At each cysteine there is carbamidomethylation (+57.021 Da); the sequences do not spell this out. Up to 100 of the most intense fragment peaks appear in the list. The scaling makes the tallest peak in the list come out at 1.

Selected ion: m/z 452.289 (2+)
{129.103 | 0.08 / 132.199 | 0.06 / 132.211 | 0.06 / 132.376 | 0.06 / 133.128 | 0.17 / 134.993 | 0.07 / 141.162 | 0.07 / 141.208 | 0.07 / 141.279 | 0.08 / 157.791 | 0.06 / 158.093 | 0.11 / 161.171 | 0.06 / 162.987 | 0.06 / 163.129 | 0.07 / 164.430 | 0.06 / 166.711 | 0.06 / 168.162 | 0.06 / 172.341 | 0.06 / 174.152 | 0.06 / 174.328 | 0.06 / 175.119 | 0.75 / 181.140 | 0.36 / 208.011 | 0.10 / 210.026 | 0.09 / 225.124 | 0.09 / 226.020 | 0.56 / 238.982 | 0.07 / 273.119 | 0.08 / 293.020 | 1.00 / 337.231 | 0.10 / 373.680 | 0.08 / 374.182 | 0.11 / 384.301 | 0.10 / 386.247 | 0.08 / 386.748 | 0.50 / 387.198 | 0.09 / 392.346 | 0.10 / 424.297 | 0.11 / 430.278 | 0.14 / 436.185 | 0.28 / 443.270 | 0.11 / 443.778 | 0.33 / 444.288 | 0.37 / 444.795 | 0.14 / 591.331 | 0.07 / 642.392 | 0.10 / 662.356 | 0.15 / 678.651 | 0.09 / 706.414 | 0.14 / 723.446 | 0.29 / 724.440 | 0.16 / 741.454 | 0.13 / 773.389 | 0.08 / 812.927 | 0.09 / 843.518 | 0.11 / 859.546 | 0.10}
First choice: R[Label:13C(6)]VEEAK[Label:2H(4)]R[Label:13C(6)]
Certainty: 98%
Monoisotopic mass: 902.5638 Da; Cleavages seen: 5 of 6; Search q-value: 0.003
Fragment ions: y1 = 181.140 | y3 = 384.301 | y5 = 642.392 | y6 = 741.454 | b5 = 591.331 | b6 = 723.446 | y1-H2O = 163.129 | y6-NH3 = 724.440 | b6-NH3 = 706.414 | p-NH3^2 = 443.778

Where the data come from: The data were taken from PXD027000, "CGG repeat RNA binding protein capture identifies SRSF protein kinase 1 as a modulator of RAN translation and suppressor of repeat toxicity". Taxonomy: Homo sapiens. The digesting enzyme was trypsin. Peptides were fragmented with HCD and the spectra were recorded on Orbitrap Fusion.